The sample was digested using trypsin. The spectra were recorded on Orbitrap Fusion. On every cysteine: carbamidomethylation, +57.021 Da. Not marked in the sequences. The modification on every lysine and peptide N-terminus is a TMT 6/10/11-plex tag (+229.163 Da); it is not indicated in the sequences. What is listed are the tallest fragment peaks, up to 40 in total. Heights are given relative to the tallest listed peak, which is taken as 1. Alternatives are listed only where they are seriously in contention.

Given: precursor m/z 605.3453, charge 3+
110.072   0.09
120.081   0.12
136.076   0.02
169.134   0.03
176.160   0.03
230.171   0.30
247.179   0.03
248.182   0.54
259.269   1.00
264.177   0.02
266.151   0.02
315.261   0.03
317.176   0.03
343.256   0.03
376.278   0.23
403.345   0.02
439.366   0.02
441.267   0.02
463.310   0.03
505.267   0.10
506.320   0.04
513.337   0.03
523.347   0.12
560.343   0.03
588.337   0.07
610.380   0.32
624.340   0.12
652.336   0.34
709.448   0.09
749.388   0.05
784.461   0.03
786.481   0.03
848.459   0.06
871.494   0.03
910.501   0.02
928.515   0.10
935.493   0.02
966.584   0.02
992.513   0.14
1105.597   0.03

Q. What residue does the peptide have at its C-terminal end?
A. K = lysine.

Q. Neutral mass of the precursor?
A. 1813.014 Da. Working: subtract the proton mass 1.00728 from the m/z, then multiply by 3.

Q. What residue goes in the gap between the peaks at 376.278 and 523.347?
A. That is a gap of 147.069, so it matches phenylalanine (F) (residue mass 147.068).

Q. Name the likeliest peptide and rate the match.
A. M(+15.99)QFPVSGLVSFK
Conf.: high
Alternative assignments: none

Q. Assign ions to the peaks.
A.
| m/z | ion |
|---|---|
| 376.278 | y1 |
| 523.347 | y2 |
| 610.380 | y3 |
| 709.448 | y4 |
| 966.584 | y7 |
| 505.267 | b2 |
| 652.336 | b3 |
| 749.388 | b4 |
| 848.459 | b5 |
| 935.493 | b6 |
| 992.513 | b7 |
| 1105.597 | b8 |
| 506.320 | y2-17 |
| 441.267 | b2-64 |
| 588.337 | b3-64 |
| 784.461 | b5-64 |
| 871.494 | b6-64 |
| 928.515 | b7-64 |
| 624.340 | a3 |
| 120.081 | imm. F |
| 230.171 | tag ion |

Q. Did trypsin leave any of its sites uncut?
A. The peptide contains none.

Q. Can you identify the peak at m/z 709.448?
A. The ion observed at m/z 709.448 is y4. It represents the last 4 residues (VSFK), charge 1+.

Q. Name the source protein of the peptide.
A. HTH-type transcriptional regulator TreR (treR, P39796), residues 74 to 85.